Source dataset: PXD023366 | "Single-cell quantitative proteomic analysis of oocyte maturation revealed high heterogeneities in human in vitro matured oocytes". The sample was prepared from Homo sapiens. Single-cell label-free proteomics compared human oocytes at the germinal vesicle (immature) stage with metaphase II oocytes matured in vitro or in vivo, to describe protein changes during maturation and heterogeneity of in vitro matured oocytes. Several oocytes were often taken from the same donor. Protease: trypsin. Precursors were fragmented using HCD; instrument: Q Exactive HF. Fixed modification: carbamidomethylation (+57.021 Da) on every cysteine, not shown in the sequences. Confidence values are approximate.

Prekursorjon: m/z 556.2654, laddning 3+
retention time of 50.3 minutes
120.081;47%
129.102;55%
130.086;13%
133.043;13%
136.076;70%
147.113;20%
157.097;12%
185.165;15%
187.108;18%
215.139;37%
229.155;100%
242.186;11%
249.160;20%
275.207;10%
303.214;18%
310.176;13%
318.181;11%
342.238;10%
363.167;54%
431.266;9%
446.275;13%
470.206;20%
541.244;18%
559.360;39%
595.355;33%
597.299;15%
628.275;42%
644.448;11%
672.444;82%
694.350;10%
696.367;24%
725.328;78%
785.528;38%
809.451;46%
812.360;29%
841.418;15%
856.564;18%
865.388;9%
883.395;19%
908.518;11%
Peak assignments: imm(F) (120.08), imm(Y) (136.08), y2 (303.21), y5 (694.35), y6 (841.42)
Call: EEYIYQFFEDKR
Probability correct: 90%
Chemical formula: C78H107N17O24
Precursor mass error: +4.1 ppm
Bond coverage: 3 of 11
Taxon: Homo sapiens
Observed mass: 1665.774 Da
Order not fixed by the main ion series: E1-Q6, F8-D10, K11-R12